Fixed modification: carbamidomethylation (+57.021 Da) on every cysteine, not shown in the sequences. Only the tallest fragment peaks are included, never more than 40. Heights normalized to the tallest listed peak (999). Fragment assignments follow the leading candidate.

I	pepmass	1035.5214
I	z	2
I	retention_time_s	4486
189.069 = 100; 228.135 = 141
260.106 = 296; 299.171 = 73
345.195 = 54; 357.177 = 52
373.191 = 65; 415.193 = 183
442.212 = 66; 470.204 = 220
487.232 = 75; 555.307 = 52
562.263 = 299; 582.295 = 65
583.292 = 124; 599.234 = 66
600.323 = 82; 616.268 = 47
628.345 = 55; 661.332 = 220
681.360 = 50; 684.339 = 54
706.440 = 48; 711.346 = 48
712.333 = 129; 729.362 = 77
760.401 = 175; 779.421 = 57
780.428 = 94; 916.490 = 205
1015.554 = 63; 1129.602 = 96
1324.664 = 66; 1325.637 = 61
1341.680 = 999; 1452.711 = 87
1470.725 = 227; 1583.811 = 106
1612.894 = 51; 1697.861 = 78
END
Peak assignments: y4 = 415.193, y5 +F = 562.263, y6 +V = 661.332, y7 +V = 760.401, y9 +GV = 916.490, y10 +V = 1015.554, y11 +N = 1129.602, y13 +PD = 1341.680, y14 +E = 1470.725, y15 +L = 1583.811, y16 +N = 1697.861, b2 +GM = 189.069, b3 +A = 260.106, b4 +L = 373.191, b5 +N = 487.232, b6 +L = 600.323, b7 +E = 729.362, y13-NH3 = 1324.664, y14-H2O = 1452.711, b5-NH3 = 470.204, b6-NH3 = 583.292, b7-H2O = 711.346, b7-NH3 = 712.333, a4 = 345.195, internal LN = 228.135, internal ALN = 299.171, internal NLE = 357.177
Putative peptide: GMALNLEPDNVGVVVFGND(-18.01)K (85%)
Precursor mass error: +1.5 ppm; Share of listed intensity explained: 85%; Bonds covered: 13 of 19; Protein match: ATP synthase subunit alpha (PSYICH_LOCUS15136, A0A9P0DC57); Residues: 102-121; Residues whose order the peaks leave open: G1-M2, P8-D9, G12-V13, G17-K20

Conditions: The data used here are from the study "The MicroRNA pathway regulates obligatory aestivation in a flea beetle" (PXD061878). The sample comes from Psylliodes chrysocephalus. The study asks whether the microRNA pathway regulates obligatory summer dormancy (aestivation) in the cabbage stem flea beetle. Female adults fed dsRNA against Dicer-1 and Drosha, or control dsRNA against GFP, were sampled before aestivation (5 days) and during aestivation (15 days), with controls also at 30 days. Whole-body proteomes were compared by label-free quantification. Proteins were subjected to digestion with trypsin. The spectra come from Q Exactive, and fragmentation was by HCD.